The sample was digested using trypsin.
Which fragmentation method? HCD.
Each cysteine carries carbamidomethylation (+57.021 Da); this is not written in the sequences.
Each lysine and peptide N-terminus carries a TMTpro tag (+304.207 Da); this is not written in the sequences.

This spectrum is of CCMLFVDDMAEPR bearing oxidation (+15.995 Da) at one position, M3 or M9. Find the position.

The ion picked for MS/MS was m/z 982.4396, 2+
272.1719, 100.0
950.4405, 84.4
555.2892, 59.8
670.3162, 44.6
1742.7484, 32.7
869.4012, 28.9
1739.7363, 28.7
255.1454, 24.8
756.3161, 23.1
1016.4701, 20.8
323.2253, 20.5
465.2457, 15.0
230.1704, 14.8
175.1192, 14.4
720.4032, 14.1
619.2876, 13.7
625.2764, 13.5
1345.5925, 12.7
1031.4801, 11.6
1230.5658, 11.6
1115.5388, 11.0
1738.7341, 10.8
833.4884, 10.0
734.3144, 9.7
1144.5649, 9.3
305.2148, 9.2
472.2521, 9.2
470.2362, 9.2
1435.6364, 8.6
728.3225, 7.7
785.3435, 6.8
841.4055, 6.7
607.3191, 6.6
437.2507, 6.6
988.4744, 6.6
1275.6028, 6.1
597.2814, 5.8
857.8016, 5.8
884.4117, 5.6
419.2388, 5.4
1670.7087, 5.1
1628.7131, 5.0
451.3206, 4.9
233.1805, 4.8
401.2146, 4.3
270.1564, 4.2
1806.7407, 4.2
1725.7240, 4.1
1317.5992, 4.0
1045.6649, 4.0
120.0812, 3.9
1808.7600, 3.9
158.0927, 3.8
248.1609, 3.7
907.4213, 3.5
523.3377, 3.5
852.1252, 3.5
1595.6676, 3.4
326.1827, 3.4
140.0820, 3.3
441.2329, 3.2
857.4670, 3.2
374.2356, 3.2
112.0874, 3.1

Site = M9; peptide = CCMLFVDDM(ox)AEPR. Supporting ion data: b3 at 756.3161, b4 at 869.4012 and b5 at 1016.4701. Fit: M9, not M3.

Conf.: 0.99
Peak assignments: immonium R-NH3 (112.0874), immonium F (120.0812), y1-NH3 (158.0927), y1 (175.1192), y2-NH3 (255.1454), y2 (272.1719), tag ion (305.2148), y3 (401.2146), a1 (437.2507), b1 (465.2457), y4 (472.2521), y5-CH4SO (555.2892), a2 (597.2814), y5 (619.2876), b2 (625.2764), y6-CH4SO (670.3162), a3 (728.3225), y6 (734.3144), b3 (756.3161), y7-CH4SO (785.3435), a4 (841.4055), b4 (869.4012), y8-CH4SO (884.4117), parent-CH4SO 2+ (950.4405), a5 (988.4744), b5 (1016.4701), y9-CH4SO (1031.4801), b6 (1115.5388), y10-CH4SO (1144.5649), b7 (1230.5658), y11-CH4SO (1275.6028), a8 (1317.5992), b8 (1345.5925), y12-CH4SO (1435.6364), b11-CH4SO (1628.7131)